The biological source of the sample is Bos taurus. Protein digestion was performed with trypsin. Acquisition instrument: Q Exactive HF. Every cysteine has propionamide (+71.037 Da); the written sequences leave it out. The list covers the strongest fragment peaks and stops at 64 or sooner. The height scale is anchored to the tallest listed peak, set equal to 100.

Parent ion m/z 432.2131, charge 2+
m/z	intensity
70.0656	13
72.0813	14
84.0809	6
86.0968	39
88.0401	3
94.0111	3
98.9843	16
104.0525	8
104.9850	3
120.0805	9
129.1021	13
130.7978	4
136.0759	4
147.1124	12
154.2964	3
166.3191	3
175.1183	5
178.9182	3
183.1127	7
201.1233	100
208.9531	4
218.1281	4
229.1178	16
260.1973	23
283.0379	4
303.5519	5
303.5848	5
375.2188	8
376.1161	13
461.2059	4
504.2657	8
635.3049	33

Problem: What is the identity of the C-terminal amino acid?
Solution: K (lysine).

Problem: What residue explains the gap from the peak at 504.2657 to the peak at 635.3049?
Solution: A difference of 131.0392 is observed; it matches methionine (M), residue mass 131.0405.

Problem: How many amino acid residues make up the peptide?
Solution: 7 residues long.

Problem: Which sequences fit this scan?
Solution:
- DLMEDLK (0.99)

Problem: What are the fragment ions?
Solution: Imm-K-NH3 = 84.0809 | Imm-L/I = 86.0968 | a1 = 88.0401 | Imm-M = 104.0525 | y1-H2O = 129.1021 | y1 = 147.1124 | a2 = 201.1233 | b2 = 229.1178 | y2 = 260.1973 | y3 = 375.2188 | MED internal = 376.1161 | y4 = 504.2657 | y5 = 635.3049

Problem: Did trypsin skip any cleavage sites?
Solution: No.

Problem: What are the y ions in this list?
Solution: y1, y2, y3, y4 and y5.